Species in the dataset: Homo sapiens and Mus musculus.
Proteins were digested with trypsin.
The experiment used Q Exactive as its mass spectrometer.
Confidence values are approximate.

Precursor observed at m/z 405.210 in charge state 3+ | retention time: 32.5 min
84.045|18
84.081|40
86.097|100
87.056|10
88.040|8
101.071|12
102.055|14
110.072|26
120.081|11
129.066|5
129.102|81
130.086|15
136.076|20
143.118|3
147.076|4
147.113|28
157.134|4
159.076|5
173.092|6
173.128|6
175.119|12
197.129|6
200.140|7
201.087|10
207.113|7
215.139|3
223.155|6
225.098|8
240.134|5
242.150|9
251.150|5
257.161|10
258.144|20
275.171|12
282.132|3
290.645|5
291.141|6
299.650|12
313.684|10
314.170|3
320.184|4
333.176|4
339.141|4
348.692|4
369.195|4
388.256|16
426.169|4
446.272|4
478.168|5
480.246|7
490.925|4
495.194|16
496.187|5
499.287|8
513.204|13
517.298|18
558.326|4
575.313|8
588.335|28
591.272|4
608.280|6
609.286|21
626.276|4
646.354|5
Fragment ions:
* 147.113 = y1 +K
* 275.171 = y2 +Q
* 388.256 = y3 +I
* 517.298 = y4 +E
* 588.335 = y5 +A
* 339.141 = b3 +NSH
* 426.169 = b4 +S
* 513.204 = b5 +S
* 129.102 = y1-H2O
* 130.086 = y1-NH3
* 257.161 = y2-H2O
* 258.144 = y2-NH3
* 499.287 = y4-H2O
* 495.194 = b5-H2O
* 608.280 = b6-H2O
* 87.056 = a1
* 173.092 = internal-AE-CO
* 201.087 = internal-AE
* 225.098 = internal-SH
* 242.150 = internal-IQ
* 314.170 = internal-IAE
* 84.045 = immonium E-H2O
* 84.081 = immonium K-NH3
* 86.097 = immonium L/I
* 101.071 = immonium Q
* 102.055 = immonium E
* 110.072 = immonium H
Proposed peptide: NSHSSIAEIQK (confident)
Mods: none; Formula: C50H84N16O19; Matched intensity: 69%; Backbone bonds with an ion: 8 of 10